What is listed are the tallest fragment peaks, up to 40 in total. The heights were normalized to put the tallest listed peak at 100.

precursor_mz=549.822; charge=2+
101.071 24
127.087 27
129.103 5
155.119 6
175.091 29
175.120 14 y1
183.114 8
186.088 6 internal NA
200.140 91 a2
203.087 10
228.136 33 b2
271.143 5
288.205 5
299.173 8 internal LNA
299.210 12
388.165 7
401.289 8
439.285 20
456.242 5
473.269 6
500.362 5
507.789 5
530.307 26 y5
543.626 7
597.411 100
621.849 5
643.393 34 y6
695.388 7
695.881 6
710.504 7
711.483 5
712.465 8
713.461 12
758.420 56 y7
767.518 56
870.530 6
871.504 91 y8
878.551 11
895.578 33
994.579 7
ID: NIIDLGLNAR
Conf.: secure, 99%
Modified residues: none | Monoisotopic mass: 1097.6193 Da | Matched intensity: 44% | Source protein: Arsenite methyltransferase (DEACI_2790, A0A8S0Y0Q8) | Protein positions: 76-85 | Species: Acididesulfobacillus acetoxydans | Neutral mass: 1097.629 Da
Probably mixed in: AMQGLPVIIR (2+), giving b2 203.087, y2 288.205, b4 388.165, y3 401.289, y4 500.362, y5 597.411, y7 767.518, y8 895.578

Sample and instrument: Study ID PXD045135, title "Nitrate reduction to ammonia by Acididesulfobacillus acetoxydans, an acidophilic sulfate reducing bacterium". Sample species: Acididesulfobacillus acetoxydans. Conditions of this sample: strain: DSM 29876; material: cells; medium: anoxic basal medium with glycerol and yeast extract; time: mid-exponential phase; treatment: nitrate as electron acceptor (20 mM nitrate). Enzyme used for proteolysis: trypsin. Setup: Orbitrap Exploris 480, HCD.